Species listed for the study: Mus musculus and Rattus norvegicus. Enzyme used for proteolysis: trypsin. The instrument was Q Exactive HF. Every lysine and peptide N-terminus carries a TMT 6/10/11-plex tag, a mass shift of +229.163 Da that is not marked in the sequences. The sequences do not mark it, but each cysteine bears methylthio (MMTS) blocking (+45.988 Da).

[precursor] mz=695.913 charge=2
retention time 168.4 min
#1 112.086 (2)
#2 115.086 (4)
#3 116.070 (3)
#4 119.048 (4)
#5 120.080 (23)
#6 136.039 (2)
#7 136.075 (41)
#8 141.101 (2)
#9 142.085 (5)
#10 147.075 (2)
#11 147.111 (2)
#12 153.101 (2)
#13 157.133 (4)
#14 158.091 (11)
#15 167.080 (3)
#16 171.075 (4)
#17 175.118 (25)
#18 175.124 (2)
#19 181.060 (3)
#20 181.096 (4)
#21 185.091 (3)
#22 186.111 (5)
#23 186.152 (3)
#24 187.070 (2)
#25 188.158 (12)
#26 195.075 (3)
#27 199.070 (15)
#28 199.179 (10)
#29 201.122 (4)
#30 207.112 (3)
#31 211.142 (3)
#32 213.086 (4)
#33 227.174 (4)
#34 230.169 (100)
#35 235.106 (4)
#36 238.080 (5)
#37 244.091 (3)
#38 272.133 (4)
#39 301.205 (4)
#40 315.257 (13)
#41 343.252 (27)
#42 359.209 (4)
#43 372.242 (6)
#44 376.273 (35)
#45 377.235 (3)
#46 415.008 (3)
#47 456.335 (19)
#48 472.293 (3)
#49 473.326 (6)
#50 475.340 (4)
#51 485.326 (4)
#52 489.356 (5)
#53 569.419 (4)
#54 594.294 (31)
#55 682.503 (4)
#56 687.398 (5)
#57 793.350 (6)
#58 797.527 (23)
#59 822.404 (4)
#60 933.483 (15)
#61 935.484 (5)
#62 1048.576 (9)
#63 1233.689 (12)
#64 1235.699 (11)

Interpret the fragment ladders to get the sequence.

The precursor ion at m/z 695.913 carries charge 2+, so its neutral mass is 1389.811 Da.

y series, read from the C-terminus, beginning at water plus a proton (19.018):
y1 175.118: +156.100 = R
y(n) 594.294: +419.176 = a stretch of undetermined residues
y(n) 822.404: +228.110 = a mass that would fit D + L/I, or E + V, or M + P
y(n) 935.484: +113.080 = L/I
y(n) 1048.576: +113.092 = L/I
Step from the final y ion to the whole peptide (MH+): 342.24 = L/I with the terminal +229.16

b ladder, starting at 1.007 for a proton, read from the N-terminus:
b1 343.252: +342.245 = L/I with the terminal +229.16
b2 456.335: +113.083 = L/I
b3 569.419: +113.084 = L/I
b4 682.503: +113.084 = L/I
b5 797.527: +115.024 = D

Combined: LLLLD<419.176>R. These steps give only the mass of each gap. Mass does not tell L from I, so L stands for either.

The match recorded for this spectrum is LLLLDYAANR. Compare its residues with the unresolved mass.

YAAN accounts for the 419.176 gap (calc. 419.180).
The whole peptide comes to 1389.818 Da, against 1389.811 measured.

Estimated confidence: 0.99
Peak labels: 112.086 is immonium R-NH3, 136.075 is immonium Y, 158.091 is y1-NH3, 175.118 is y1, 230.169 is cleaved tag, 272.133 is y2-NH3, 315.257 is a1, 343.252 is b1, 456.335 is b2, 569.419 is b3, 594.294 is y5, 682.503 is b4, 687.398 is prec-NH3^2+, 797.527 is b5, 822.404 is y7, 935.484 is y8, 1048.576 is y9